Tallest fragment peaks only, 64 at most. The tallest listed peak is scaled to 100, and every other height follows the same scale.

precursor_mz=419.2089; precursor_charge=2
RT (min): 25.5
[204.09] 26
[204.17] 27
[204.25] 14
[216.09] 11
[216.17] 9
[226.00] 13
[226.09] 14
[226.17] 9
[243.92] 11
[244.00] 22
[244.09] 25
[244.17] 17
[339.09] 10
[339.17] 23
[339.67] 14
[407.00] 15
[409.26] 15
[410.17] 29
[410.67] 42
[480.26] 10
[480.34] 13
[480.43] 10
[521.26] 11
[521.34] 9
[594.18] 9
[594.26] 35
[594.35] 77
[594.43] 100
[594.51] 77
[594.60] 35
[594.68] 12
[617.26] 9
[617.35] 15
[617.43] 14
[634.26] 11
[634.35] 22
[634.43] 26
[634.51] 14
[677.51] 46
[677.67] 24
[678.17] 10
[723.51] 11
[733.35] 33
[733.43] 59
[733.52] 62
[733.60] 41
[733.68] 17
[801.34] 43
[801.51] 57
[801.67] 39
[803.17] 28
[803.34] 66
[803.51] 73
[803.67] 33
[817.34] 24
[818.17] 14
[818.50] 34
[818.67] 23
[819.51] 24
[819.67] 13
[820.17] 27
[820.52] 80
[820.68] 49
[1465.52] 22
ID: NENYIGK
Est. probability: 0.90
Mods: none
Precursor error: +0.5 ppm
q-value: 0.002
Protein match: Large ribosomal subunit protein bL33 (rpmG, A0AAE2EJD5)
Position in protein: 14-20
Peak labels:
y2 204.17
a2 216.09
b2-H2O 226.09
b2 244.09
p-H2O++ 410.67
y4 480.34
b4 521.26
y5 594.43
b5-NH3 617.35
b5 634.43
y6 723.51

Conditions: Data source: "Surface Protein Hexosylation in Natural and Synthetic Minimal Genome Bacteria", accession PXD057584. The study covers Mycoplasmoides genitalium G37 and Mycoplasma mycoides subsp. capri str. GM12. Sample conditions: strain: JCVI-Syn3A; material: membrane-enriched cell fraction; genotype: synthetic minimal genome; medium: SP4 medium with 3 mg/mL maltose; time: stationary phase; extract: trypsin/Lys-C digest, C18 cleanup. Digestion enzyme: trypsin. The instrument in this experiment was LTQ Orbitrap Velos Pro. The fragment scans are low resolution (about ±0.5 m/z).